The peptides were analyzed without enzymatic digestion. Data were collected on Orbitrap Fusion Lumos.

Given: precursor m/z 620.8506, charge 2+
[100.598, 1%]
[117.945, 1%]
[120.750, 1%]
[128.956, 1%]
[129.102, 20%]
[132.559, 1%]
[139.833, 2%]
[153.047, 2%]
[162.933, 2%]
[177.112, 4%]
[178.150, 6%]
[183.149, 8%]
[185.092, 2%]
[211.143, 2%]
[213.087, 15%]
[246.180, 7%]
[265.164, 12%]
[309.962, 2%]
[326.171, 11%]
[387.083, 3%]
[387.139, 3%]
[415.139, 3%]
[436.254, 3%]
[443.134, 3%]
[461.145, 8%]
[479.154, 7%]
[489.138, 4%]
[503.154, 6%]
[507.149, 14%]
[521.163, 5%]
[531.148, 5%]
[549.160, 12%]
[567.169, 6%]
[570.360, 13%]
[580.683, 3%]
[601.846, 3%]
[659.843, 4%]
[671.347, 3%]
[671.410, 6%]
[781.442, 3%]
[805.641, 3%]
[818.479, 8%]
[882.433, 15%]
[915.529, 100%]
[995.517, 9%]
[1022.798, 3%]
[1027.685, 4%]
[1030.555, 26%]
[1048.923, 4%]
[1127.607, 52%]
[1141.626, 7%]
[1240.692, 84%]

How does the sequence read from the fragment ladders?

Precursor m/z 620.8506, charge 2+, neutral mass 1239.687 Da.

y ladder, starting at 19.018 for water plus a proton, read from the C-terminus:
y2 246.180: +227.162 = a gap that may be K + V (this step gives no order)
y 570.360: +324.180 = an open gap
y 671.410: +101.050 = T
y 818.479: +147.069 = F
y 915.529: +97.050 = P
y 1030.555: +115.026 = D
y 1127.607: +97.052 = P
How far from the last y ion to MH+? 113.09 = L/I

Reading the b ions from the N-terminus, with a proton (1.007) as the start:
b2 211.143: +210.136 = a gap that may be L/I + P (this step gives no order)
b3 326.171: +115.028 = D
b 882.433: +556.262 = an open gap
b 995.517: +113.084 = L/I
Step from the last b ion to MH+ less water: 227.17 = a gap that may be K + V (this step gives no order)

Across the two ladders, b 882.433 to the complement of y 570.360: 211.09 = a gap that may be N + P (this step gives no order)

Result: LPDPFT[gap 211.09]L[gap 227.162], incomplete where a mass is shown. Any L could be I.

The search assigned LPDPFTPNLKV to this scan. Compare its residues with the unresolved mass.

PN weighs 211.096, for the gap of 211.09.
KV weighs 227.163, for the gap of 227.162.
Whole peptide: calculated 1239.686 Da, measured 1239.687.

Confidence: secure, 99%
Interpreted peaks:
a2: 183.15
internal PD-CO: 185.09
b2: 211.14
internal PD: 213.09
y2: 246.18
b3: 326.17
y5: 570.36
y6: 671.41
y7: 818.48
b8: 882.43
y8: 915.53
b9: 995.52
y9: 1030.56
y10: 1127.61
precursor: 1240.69